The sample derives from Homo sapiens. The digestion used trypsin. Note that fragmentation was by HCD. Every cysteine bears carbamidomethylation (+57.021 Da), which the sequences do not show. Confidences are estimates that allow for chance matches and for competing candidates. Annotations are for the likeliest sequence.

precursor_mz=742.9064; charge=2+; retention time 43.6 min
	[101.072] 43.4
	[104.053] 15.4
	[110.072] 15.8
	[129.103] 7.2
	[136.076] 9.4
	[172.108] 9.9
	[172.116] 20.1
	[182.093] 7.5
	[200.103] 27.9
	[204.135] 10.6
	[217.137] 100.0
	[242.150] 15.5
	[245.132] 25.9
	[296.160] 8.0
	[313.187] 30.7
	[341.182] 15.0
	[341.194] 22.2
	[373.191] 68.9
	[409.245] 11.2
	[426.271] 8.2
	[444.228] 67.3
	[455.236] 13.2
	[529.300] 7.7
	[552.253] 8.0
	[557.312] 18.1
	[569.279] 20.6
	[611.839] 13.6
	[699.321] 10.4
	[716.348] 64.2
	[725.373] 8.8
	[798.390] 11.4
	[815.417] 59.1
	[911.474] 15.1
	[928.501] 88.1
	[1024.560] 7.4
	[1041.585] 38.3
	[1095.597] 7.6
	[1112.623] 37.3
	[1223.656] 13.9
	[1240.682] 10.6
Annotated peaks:
m/z 101.072: imm. Q
m/z 104.053: imm. M
m/z 110.072: imm. H
m/z 129.103: y1-H2O
m/z 172.108: internal-QA-CO
m/z 200.103: internal-QA
m/z 204.135: y2
m/z 217.137: a2
m/z 242.150: internal-IQ
m/z 245.132: b2
m/z 313.187: internal-IQA
m/z 341.194: y3
m/z 373.191: b3
m/z 426.271: internal-IQAI
m/z 444.228: b4
m/z 455.236: y4
m/z 552.253: y5-NH3
m/z 557.312: b5
m/z 569.279: y5
m/z 699.321: y6-NH3
m/z 716.348: y6
m/z 798.390: y7-NH3
m/z 815.417: y7
m/z 911.474: y8-NH3
m/z 928.501: y8
m/z 1024.560: y9-NH3
m/z 1041.585: y9
m/z 1095.597: y10-NH3
m/z 1112.623: y10
m/z 1223.656: y11-NH3
m/z 1240.682: y11
Assignment: MIQAILVFNNHGK (99%)
Modified residues: none | Elemental formula: C67H109N19O17S | Calculated mass: 1483.7970 Da | From protein: AP-3 complex subunit sigma-2 (AP3S2, P59780) | Location: 1-13 | Order not shown by the fragments: M1-I2, G12-K13